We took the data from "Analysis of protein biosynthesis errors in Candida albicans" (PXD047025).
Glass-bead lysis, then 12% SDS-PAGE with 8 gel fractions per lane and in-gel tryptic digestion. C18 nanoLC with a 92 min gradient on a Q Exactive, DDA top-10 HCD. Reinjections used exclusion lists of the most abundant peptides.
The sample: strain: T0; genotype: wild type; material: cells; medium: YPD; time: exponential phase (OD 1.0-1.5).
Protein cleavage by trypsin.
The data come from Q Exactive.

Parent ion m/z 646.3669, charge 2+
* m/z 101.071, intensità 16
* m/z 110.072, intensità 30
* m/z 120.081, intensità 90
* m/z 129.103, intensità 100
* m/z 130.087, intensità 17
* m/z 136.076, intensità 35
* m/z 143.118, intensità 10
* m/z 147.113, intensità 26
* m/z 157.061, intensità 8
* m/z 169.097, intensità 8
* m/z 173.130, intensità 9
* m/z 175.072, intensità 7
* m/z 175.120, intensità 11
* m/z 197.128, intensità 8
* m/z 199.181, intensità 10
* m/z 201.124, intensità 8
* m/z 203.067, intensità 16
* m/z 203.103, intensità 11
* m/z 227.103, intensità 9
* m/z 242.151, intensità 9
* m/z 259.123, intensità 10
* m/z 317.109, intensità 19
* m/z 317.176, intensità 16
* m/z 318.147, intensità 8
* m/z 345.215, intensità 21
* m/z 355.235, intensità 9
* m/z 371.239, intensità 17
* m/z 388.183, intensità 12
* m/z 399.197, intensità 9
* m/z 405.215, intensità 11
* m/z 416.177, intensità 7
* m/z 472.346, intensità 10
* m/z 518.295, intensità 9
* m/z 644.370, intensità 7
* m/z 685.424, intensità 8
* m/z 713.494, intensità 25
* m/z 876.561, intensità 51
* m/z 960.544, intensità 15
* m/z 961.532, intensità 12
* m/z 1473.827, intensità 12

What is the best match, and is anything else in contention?
SDNVYLQLLVK - secure

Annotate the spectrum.
101.071: imm(Q)
129.103: y1-H2O+
130.087: y1-NH3+
136.076: imm(Y)
147.113: y1+
175.072: a2+
203.067: b2+
317.109: b3+
355.235: int(LQL)
388.183: a4+
405.215: int(YLQ)
416.177: b4+
472.346: y4+
518.295: int(YLQL)
713.494: y6+
876.561: y7+

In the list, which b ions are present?
b2, b3 and b4.

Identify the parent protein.
Large ribosomal subunit protein eL18 (RPL18, A0A1D8PK43), residues 21 to 31.

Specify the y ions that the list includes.
y1, y4, y6 and y7.

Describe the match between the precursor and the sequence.
We calculate m/z 646.3665, so the error is +0.7 ppm.